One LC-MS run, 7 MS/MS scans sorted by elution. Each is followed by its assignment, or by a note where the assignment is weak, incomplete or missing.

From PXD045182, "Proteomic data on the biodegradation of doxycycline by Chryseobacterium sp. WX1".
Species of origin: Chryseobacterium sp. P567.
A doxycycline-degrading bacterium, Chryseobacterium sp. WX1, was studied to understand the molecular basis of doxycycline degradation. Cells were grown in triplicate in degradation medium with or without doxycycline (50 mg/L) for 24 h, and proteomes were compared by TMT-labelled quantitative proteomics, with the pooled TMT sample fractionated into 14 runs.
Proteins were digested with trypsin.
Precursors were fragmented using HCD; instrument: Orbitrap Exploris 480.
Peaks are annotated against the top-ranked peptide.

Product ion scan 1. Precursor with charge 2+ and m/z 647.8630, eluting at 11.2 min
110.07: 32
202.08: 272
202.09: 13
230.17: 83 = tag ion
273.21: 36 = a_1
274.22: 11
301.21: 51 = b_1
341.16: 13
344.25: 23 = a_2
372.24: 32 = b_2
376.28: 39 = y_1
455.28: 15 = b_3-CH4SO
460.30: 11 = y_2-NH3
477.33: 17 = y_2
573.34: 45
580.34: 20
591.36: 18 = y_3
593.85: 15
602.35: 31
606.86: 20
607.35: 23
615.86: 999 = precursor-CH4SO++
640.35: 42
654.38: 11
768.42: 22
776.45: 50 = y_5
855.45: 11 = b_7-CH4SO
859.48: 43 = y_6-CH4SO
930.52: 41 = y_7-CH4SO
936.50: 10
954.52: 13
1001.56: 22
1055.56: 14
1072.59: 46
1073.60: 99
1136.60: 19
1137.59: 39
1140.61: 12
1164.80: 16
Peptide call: [TMT6plex]-AAM[Oxidation]GQNTK[TMT6plex]
Match confidence: 90%
Not ruled out: n/a

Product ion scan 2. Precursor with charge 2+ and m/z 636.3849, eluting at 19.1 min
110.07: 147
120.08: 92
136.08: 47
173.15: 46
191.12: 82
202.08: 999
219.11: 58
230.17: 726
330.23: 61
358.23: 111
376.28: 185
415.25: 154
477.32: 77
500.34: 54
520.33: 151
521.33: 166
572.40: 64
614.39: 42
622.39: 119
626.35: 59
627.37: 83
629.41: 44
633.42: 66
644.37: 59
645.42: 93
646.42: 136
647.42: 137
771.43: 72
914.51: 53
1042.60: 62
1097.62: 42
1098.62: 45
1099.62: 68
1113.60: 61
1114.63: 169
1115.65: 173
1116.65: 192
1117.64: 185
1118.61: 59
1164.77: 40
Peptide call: no peptide assigned

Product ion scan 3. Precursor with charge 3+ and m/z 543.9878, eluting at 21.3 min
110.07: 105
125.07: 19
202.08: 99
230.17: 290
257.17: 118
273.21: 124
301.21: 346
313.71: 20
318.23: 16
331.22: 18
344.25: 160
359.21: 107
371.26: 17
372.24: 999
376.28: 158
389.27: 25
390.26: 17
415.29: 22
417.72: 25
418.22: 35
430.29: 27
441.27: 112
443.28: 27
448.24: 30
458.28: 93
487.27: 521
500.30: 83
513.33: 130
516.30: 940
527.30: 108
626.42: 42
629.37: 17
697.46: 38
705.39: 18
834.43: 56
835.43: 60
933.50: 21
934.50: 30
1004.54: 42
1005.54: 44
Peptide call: none found

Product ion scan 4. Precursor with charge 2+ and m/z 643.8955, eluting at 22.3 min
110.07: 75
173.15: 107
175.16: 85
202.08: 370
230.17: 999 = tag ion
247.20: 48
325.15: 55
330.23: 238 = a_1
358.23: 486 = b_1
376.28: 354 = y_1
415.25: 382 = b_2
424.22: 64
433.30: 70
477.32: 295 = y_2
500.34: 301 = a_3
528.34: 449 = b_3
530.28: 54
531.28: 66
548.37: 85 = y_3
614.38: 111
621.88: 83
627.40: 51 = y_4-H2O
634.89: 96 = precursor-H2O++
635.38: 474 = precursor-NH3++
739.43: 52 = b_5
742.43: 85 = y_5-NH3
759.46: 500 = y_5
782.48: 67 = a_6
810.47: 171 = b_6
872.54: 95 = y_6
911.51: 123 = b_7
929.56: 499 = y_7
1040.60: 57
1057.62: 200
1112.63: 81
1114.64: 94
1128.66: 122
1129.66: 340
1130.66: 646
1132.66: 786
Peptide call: [TMT6plex]-QGINPATK[TMT6plex]
Match confidence: 80%
Not ruled out: other [20%]

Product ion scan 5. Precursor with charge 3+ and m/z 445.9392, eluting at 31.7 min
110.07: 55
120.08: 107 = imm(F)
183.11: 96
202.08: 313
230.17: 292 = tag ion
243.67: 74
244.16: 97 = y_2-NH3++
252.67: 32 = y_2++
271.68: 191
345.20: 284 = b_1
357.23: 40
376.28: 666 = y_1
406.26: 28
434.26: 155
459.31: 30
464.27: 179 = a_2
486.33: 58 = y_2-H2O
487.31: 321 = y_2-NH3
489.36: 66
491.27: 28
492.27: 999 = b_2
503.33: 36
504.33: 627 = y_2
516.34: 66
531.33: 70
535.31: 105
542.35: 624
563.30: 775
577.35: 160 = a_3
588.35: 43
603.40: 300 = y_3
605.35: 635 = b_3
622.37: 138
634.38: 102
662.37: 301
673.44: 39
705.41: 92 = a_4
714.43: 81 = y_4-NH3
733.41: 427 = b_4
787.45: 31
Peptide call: [TMT6plex]-DFLQVQK[TMT6plex]
Match confidence: 90%
Not ruled out: n/a

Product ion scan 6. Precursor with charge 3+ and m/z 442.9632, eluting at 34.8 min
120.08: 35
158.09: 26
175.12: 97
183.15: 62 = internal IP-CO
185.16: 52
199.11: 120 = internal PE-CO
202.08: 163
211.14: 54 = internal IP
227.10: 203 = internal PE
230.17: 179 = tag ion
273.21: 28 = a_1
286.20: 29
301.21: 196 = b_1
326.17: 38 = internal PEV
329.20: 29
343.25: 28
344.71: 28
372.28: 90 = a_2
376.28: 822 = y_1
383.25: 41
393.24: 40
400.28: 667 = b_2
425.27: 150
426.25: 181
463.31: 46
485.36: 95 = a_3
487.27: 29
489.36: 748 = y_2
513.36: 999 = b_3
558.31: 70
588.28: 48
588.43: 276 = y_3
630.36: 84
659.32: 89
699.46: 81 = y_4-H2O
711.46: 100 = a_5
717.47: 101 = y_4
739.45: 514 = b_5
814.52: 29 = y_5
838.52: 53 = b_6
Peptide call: [TMT6plex]-AVIPEVIK[TMT6plex]
Match confidence: 99%
Not ruled out: n/a
Protein match: Gliding motility-associated C-terminal domain-containing protein (EU348_08510, A0A411DLG3)

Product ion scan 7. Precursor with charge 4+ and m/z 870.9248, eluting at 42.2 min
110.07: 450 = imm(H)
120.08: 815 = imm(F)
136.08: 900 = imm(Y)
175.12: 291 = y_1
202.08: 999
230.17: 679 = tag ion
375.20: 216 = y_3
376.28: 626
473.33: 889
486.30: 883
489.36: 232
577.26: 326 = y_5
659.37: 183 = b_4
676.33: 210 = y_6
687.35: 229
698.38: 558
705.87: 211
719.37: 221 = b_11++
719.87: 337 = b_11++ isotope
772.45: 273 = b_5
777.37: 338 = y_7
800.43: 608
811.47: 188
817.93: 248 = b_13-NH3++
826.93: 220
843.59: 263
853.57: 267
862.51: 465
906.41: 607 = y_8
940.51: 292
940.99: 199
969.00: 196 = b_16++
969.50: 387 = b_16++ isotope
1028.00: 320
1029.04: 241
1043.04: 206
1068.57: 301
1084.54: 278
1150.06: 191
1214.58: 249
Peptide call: [TMT6plex]-MIANLIDENGHITIDGFYDNVETVSDAER
Match confidence: 90%
Not ruled out: n/a
Protein match: Dipeptidase (EU348_02590, A0A411DI90)